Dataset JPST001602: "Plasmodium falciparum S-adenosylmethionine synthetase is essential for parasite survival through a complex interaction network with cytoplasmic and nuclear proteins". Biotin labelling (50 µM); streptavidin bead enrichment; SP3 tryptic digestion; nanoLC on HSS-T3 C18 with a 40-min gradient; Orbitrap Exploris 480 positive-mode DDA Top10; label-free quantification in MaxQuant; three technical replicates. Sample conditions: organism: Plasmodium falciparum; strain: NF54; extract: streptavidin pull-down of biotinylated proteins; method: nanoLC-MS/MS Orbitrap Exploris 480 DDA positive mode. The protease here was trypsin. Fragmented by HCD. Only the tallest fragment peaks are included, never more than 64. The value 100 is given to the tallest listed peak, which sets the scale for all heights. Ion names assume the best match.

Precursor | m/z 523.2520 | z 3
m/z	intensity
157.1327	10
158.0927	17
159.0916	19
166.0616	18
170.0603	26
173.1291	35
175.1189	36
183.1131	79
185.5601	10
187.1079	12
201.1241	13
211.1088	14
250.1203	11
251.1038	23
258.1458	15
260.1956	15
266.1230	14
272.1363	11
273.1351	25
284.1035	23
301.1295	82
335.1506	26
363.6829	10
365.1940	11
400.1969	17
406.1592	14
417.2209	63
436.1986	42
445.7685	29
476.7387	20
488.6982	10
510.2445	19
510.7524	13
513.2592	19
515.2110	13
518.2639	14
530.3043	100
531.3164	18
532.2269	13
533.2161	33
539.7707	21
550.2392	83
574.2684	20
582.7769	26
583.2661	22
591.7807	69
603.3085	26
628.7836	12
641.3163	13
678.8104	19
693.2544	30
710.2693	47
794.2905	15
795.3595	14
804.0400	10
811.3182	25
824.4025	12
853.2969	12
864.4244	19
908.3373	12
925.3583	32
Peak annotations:
175.1189 y(1)
417.2209 y(3)
530.3043 y(4)
365.1940 b(3)
811.3182 b(7)
406.1592 b(7)++
925.3583 b(8)
158.0927 y(1)-NH3
272.1363 y(2)-NH3
400.1969 y(3)-NH3
211.1088 b(2)-NH3
794.2905 b(7)-NH3
908.3373 b(8)-NH3
Proposed peptides:
  NIHGC(cam)DNNIIQNR (very high)
Theoretical neutral mass: 1566.7321 Da
Mass error: +1.3 ppm
Matched intensity: 24%
Cleavages seen: 6 of 12
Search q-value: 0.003